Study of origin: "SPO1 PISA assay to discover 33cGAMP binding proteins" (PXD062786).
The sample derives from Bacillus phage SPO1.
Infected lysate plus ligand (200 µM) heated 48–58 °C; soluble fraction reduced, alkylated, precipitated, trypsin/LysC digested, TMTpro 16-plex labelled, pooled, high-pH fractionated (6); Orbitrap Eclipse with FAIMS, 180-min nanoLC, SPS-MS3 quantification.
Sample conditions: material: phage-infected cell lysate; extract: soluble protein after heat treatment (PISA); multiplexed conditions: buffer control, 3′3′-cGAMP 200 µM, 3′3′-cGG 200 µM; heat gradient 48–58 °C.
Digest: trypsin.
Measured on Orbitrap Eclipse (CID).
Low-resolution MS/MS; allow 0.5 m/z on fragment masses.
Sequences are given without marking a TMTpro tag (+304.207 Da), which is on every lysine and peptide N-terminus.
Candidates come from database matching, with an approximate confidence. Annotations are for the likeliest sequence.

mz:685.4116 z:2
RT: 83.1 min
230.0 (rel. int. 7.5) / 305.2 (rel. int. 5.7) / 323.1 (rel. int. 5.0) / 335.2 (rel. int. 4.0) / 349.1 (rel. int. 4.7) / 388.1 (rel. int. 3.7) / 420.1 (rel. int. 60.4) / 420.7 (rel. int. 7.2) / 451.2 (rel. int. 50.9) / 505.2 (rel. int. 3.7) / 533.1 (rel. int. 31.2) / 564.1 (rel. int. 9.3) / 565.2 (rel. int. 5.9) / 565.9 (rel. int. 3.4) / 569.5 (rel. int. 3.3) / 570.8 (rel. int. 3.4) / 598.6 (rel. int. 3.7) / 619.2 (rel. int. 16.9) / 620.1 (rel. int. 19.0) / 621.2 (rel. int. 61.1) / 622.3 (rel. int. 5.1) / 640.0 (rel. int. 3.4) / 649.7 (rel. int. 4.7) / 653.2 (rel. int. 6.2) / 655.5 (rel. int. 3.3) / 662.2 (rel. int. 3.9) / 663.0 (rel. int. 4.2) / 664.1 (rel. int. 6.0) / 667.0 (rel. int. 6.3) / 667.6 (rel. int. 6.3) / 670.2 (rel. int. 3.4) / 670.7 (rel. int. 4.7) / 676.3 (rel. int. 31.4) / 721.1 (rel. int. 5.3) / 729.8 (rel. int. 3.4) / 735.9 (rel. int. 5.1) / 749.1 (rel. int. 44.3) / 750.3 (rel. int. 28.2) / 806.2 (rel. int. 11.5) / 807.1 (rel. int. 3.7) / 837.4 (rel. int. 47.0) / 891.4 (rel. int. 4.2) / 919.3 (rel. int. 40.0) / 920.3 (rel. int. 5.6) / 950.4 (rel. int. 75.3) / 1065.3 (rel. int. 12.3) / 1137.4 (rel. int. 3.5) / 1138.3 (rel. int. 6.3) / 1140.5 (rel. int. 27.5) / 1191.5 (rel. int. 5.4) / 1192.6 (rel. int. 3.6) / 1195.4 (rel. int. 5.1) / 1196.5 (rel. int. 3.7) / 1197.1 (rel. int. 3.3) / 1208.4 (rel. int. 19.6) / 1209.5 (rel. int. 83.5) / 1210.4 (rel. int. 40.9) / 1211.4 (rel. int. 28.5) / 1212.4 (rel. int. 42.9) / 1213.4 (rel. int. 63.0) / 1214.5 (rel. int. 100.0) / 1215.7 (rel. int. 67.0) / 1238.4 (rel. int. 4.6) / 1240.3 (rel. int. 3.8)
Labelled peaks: {"420.1": "b1", "451.2": "y1", "505.2": "a2", "533.1": "b2", "564.1": "y2", "620.1": "b3", "621.2": "y3", "622.3": "y3 M+1", "676.3": "parent-H2O++", "749.1": "b4", "750.3": "y4", "806.2": "b5", "807.1": "b5 M+1", "837.4": "y5", "891.4": "a6", "919.3": "b6", "920.3": "b6 M+1", "950.4": "y6"}
Best candidate: DISEGLK
P(correct): 0.99
Modifications: only the fixed ones
Molecular formula: C48[13C]14H106N10[15N]4O19
Matched intensity: 44%
Cleavages seen: 6 of 6
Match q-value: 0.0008
Order not fixed by the main ion series: none